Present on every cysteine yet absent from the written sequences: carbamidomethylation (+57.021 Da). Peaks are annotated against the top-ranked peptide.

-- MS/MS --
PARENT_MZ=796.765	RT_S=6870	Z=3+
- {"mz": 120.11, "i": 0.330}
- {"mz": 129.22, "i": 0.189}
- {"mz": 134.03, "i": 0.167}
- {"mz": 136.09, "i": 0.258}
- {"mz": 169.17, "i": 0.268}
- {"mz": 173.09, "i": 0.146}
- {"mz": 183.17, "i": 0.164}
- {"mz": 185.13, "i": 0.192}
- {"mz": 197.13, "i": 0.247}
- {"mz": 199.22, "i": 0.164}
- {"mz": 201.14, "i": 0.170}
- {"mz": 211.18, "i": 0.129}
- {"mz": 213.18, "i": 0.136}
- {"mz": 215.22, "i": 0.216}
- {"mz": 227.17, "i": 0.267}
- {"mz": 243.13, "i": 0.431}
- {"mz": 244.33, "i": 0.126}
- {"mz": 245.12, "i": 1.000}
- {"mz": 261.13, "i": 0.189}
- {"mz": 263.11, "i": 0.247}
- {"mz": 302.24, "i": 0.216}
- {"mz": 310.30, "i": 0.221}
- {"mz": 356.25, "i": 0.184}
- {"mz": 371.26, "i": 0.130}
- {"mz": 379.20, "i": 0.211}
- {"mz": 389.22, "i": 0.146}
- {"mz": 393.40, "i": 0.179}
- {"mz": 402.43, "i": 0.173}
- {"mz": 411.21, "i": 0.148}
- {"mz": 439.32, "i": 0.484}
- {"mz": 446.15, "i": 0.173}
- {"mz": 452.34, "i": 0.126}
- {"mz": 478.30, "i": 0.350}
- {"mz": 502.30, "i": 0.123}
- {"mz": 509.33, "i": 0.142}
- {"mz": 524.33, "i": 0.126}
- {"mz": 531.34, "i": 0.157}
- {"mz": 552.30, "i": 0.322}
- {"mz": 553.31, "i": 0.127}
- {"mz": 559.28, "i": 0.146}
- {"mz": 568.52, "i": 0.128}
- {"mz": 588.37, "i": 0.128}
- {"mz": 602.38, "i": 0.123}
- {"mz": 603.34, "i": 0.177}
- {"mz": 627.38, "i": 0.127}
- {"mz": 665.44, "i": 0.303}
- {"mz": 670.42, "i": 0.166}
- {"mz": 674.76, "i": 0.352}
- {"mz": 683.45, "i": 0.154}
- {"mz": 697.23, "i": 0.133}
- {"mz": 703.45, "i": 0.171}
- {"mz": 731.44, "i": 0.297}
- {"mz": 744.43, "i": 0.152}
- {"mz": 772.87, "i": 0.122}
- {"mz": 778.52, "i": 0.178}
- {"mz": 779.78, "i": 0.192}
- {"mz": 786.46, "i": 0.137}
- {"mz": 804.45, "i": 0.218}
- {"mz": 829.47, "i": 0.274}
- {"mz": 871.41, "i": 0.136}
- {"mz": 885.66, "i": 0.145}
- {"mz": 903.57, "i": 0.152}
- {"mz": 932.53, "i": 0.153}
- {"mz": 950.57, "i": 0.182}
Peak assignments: 134.03 = y1, 245.12 = y2-H2O, 263.11 = y2, 379.20 = b3, 452.34 = b9^2, 478.30 = b4, 509.33 = b11^2, 674.76 = b13^2, 703.45 = b7, 731.44 = y6, 786.46 = b8-H2O, 804.45 = b8, 829.47 = b16^2, 903.57 = b9, 932.53 = a10, 950.57 = b18^2
Leading candidate: IQHVPGATVGGIW[+31.9898]IPVIELIED - 85%; alternatively something unlisted - 15%
Modified residues: dioxidation on W13; Monoisotopic mass: 2387.2737 Da; Protein: Virion structural protein (SPN3US_0149, G5DEP2); Order taken from the database: I1-H3, P5-A7, I12-W13, I14-V16, I17-E18

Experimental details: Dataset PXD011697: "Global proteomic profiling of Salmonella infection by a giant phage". The biological material was derived from Salmonella phage SPN3US. Sample details: material: cells; medium: M9CA medium with glucose. Digestion of the proteins employed trypsin. The spectra were recorded on Orbitrap Fusion Lumos. The fragment scans are low resolution (about ±0.5 m/z).